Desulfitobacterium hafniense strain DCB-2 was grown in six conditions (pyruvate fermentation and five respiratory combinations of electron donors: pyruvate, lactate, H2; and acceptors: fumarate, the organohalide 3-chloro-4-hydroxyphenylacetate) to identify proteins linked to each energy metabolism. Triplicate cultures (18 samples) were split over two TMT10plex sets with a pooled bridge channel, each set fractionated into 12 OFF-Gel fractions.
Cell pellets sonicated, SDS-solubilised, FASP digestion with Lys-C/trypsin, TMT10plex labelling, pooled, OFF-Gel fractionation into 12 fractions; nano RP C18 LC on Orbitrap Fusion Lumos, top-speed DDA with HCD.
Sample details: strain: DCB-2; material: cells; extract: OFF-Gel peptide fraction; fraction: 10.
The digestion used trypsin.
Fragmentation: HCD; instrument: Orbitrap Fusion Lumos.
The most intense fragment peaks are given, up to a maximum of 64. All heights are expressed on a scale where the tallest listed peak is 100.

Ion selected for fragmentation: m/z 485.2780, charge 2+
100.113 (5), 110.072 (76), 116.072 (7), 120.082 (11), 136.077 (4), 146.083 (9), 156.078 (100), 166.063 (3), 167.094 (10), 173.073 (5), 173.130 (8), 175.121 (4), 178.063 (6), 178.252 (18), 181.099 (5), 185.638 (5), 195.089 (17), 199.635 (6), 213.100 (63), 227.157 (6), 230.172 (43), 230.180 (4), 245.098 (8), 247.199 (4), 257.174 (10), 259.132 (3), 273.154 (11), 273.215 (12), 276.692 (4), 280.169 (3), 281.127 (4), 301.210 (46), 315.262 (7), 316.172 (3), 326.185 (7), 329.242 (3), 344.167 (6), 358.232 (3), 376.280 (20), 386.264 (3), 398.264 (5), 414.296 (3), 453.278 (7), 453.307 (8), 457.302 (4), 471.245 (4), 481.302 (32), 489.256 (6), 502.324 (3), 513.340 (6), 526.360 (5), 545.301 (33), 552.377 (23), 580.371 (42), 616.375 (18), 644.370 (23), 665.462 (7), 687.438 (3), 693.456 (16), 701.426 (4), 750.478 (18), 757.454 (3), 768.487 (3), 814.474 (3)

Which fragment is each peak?
156.08 (y1), 110.07 (imm. H), 213.10 (y2), 301.21 (b1), 230.17 (whole tag), 580.37 (b4-CH4SO), 545.30 (b3), 481.30 (b3-CH4SO), 644.37 (b4), 616.38 (a4), 750.48 (b6-CH4SO), 195.09 (y2-H2O), 693.46 (b5-CH4SO), 273.22 (a1), 245.10 (internal-PM(+15.99)), 453.28 (parent-CH4SO^2+), 326.19 (y3), 344.17 (internal-PM(+15.99)V), 398.26 (b2), 757.45 (b5), 814.47 (b6)

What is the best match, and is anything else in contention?
- (+229.16)-APM(+15.99)VIGH (99%)

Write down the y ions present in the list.
y1, y2 and y3.